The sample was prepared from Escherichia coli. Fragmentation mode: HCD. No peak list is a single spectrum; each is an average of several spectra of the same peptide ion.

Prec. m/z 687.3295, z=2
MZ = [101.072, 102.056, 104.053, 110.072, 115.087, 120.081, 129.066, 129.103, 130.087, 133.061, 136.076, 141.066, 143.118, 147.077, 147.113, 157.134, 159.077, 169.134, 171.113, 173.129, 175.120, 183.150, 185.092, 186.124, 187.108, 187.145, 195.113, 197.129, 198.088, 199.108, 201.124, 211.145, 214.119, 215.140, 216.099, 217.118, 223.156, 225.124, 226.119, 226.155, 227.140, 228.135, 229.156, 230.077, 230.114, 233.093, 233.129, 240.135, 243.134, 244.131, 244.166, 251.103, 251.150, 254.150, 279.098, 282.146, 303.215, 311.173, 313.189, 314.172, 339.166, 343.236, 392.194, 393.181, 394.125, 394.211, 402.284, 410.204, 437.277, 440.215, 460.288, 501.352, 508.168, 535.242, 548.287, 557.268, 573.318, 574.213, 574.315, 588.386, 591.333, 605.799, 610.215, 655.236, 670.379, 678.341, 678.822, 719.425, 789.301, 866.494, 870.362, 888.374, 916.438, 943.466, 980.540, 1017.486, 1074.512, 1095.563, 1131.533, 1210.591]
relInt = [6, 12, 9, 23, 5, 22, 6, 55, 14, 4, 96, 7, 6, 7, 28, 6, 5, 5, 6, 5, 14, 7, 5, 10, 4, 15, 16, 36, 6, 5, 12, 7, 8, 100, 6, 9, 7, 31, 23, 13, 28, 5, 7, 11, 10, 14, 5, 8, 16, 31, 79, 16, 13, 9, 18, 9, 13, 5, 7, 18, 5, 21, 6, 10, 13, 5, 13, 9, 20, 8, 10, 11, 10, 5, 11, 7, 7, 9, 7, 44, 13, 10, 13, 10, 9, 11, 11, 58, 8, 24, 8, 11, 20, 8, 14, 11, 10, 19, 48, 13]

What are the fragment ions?
| m/z | ion |
|---|---|
| 147.113 | y1+ +K |
| 303.215 | y2+ +R |
| 402.284 | y3+ +V |
| 501.352 | y4+ +V |
| 588.386 | y5+ +S |
| 719.425 | y6+ +M |
| 866.494 | y7+ +F |
| 980.540 | y8+ +N |
| 1095.563 | y9+ +D |
| 548.287 | y9++ |
| 1210.591 | y10+ +D |
| 605.799 | y10++ |
| 279.098 | b2+ +YD |
| 394.125 | b3+ +D |
| 508.168 | b4+ +N |
| 655.236 | b5+ +F |
| 129.103 | y1-H2O+ |
| 130.087 | y1-NH3+ |
| 251.103 | a2+ |
| 678.822 | p-NH3++ |
| 104.053 | imm. M |
| 120.081 | imm. F |
| 136.076 | imm. Y |

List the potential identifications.
1. YDDNFMSVVRK | very high, 99%

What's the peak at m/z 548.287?
m/z 548.287 is due to y9++, that is, the last 9 residues (DNFMSVVRK), charge 2+.

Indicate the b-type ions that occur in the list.
b2, b3, b4 and b5.

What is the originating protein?
D-galactose/methyl-galactoside binding periplasmic protein MglB (mglB, P0AEE5), residues 35 to 45.

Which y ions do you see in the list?
y1, y2, y3, y4, y5, y6, y7, y8, y9 and y10.